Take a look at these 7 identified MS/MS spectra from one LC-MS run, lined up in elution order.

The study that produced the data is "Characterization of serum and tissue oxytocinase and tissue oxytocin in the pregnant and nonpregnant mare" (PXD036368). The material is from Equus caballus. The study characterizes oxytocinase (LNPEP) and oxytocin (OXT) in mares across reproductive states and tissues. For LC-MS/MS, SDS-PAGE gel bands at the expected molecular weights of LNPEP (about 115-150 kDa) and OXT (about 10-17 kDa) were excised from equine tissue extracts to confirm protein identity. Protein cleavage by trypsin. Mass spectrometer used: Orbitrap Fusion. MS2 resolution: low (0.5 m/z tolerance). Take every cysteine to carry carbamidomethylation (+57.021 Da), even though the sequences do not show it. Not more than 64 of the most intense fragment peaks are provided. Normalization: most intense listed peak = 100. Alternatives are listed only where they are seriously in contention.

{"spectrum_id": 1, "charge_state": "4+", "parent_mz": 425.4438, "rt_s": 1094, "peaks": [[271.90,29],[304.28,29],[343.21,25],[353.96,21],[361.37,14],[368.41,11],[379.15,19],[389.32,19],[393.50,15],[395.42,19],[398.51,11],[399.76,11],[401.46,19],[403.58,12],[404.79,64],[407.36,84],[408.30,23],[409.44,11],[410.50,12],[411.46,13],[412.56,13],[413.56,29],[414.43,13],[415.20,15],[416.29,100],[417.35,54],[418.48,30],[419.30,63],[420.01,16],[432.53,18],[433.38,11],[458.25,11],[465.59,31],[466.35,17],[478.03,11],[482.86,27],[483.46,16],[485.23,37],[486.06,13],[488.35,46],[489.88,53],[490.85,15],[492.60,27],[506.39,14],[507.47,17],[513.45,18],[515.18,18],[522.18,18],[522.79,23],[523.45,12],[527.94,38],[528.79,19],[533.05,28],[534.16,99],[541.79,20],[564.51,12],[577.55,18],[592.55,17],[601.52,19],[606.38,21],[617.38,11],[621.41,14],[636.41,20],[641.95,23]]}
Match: RDDTDIYWCGIER [probable, 90%]
Peak labels:
  304.28 y2
  488.35 b4
  492.60 y7²⁺
  606.38 y9²⁺
  641.95 b10²⁺

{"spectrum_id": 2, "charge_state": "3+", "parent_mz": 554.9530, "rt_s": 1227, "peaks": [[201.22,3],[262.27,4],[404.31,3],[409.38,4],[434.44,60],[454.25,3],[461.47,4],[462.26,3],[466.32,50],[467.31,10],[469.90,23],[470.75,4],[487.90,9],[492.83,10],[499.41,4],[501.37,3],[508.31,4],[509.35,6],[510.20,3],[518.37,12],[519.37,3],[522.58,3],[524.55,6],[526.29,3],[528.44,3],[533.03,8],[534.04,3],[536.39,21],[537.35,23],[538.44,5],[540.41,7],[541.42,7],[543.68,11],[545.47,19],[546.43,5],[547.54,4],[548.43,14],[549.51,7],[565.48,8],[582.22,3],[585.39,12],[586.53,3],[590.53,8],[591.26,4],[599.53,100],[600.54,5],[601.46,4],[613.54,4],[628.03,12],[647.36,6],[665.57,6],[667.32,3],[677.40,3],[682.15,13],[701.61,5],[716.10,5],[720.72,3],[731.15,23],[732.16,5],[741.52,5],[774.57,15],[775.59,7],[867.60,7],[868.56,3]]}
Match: KIQEEIDQNVGFSR [secure, 99%]
Peak labels:
  262.27 y2
  404.31 y7²⁺
  409.38 y3
  466.32 y4
  467.31 y4 M+1
  492.83 b8²⁺
  499.41 b4
  518.37 y9²⁺
  548.43 y5-NH3
  565.48 y5
  590.53 b10-H2O²⁺
  599.53 b10²⁺
  628.03 b11²⁺
  647.36 y11²⁺
  741.52 b6

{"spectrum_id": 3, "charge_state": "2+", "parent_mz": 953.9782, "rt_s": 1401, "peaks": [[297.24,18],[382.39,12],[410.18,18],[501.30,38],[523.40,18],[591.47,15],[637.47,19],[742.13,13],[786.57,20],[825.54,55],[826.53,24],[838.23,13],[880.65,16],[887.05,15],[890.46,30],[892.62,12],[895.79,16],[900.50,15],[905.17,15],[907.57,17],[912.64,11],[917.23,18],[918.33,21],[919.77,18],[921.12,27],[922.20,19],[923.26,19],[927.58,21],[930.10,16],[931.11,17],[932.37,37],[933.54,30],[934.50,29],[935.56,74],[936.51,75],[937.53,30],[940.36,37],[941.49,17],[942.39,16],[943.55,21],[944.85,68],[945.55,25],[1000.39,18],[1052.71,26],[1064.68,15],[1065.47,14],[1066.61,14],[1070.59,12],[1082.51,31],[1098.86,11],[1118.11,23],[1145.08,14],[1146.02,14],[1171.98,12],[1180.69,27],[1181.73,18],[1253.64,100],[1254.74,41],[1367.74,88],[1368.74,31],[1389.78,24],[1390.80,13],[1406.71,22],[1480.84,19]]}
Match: QGQIINPSEDPNLPQEK [probable, 90%]
Peak labels:
  297.24 b3-NH3
  410.18 b4-NH3
  501.30 y4
  523.40 b5-NH3
  825.54 y7
  826.53 y7 M+1
  940.36 y8
  941.49 y8 M+1
  944.85 precursor-H2O²⁺
  1082.51 b10
  1253.64 y11
  1254.74 y11 M+1
  1367.74 y12
  1368.74 y12 M+1
  1389.78 b13-NH3
  1390.80 b13-NH3 M+1
  1406.71 b13
  1480.84 y13

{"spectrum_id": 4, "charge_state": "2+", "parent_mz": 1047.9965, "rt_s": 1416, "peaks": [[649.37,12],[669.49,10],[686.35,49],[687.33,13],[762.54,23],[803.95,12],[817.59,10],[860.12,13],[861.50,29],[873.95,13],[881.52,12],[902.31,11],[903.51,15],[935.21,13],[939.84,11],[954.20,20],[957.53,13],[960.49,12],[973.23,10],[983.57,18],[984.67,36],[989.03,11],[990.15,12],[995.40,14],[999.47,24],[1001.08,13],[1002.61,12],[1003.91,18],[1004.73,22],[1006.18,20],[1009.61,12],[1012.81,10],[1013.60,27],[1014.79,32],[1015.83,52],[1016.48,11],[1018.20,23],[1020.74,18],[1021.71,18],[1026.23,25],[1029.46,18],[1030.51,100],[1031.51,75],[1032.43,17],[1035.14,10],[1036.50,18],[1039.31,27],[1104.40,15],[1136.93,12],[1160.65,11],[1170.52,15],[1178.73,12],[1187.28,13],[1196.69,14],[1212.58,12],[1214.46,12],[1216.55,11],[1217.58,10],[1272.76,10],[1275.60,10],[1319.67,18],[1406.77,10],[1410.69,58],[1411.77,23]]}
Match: TGDQATDSSNASVVLDVSSNK [probable, 90%]
Peak labels:
  649.37 y6
  762.54 y7
  861.50 y8
  960.49 y9
  1030.51 b11-H2O or y10-NH3
  1039.31 precursor-H2O²⁺
  1216.55 b13-H2O
  1217.58 b13-H2O M+1
  1319.67 y13
  1406.77 y14

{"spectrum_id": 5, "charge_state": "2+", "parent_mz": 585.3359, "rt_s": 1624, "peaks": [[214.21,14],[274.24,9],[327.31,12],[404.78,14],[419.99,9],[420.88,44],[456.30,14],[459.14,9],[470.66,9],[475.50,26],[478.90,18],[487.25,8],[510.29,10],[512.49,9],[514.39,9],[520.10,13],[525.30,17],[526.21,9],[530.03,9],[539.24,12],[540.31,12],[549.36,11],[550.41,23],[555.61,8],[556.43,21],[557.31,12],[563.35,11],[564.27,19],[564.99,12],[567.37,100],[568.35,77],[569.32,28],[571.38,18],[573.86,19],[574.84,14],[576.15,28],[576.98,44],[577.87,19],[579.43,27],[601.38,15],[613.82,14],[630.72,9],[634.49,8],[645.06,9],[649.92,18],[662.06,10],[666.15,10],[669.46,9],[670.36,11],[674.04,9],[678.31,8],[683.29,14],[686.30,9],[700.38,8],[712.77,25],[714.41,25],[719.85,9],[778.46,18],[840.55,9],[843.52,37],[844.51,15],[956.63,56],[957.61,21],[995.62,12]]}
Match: NVLELNNVVR [secure, 99%]
Peak labels:
  214.21 b2
  274.24 y2
  327.31 b3
  456.30 b4
  478.90 y8²⁺
  487.25 y4
  601.38 y5
  714.41 y6
  843.52 y7
  844.51 y7 M+1
  956.63 y8
  957.61 y8 M+1
  995.62 b9

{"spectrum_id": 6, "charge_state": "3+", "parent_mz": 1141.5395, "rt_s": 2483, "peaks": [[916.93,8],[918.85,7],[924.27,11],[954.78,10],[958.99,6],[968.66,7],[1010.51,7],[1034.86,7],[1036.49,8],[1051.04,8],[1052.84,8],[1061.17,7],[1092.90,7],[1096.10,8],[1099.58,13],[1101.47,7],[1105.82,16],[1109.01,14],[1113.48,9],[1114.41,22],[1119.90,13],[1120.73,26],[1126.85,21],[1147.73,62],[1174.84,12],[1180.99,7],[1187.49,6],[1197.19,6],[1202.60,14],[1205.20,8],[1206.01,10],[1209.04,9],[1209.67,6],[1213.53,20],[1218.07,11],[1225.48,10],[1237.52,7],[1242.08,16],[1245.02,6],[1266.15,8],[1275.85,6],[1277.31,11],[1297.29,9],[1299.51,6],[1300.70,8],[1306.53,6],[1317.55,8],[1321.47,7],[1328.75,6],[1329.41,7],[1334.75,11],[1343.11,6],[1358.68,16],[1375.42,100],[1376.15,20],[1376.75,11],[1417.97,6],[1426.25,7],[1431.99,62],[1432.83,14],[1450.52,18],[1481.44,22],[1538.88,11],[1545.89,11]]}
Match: GM[Oxidation]EGAVLPVWSAHGEGYM[Oxidation]AFSSPELQAQIEAK [probable, 90%]
Peak labels:
  1036.49 y19²⁺
  1105.82 b21²⁺
  1213.53 y11
  1277.31 y23²⁺
  1300.70 y12
  1375.42 y25²⁺
  1431.99 y26²⁺
  1481.44 y27²⁺
  1538.88 b29²⁺

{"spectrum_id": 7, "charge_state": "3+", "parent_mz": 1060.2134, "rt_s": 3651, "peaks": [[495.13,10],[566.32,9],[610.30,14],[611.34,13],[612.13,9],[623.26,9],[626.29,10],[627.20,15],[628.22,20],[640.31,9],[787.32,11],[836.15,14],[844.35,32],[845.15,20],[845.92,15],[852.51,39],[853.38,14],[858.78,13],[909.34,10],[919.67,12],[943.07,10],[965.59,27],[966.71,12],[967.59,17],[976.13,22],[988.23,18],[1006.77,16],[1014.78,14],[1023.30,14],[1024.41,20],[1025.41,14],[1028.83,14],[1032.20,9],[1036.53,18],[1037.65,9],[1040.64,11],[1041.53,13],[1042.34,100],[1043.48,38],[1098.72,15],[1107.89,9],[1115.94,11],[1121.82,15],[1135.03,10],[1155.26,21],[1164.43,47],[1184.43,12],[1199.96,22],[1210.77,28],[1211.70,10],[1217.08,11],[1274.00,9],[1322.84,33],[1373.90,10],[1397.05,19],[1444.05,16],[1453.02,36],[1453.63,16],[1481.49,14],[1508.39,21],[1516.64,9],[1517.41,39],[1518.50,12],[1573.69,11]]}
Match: ILGQDNPSHNVFYSPVSISSALAM[Oxidation]VFLGAK [probable, 90%]
Peak labels:
  623.26 b6-H2O
  852.51 y8
  853.38 y8 M+1
  919.67 b17-H2O²⁺
  965.59 y9
  966.71 y9 M+1
  976.13 b18-H2O²⁺
  1028.83 b19²⁺
  1036.53 y10
  1037.65 y10 M+1
  1098.72 b21-H2O²⁺
  1107.89 b21²⁺
  1155.26 b22-H2O²⁺
  1164.43 b22²⁺
  1199.96 b23²⁺
  1210.77 y12
  1211.70 y12 M+1
  1322.84 b25²⁺ or b12
  1453.02 b27²⁺
  1481.49 b28²⁺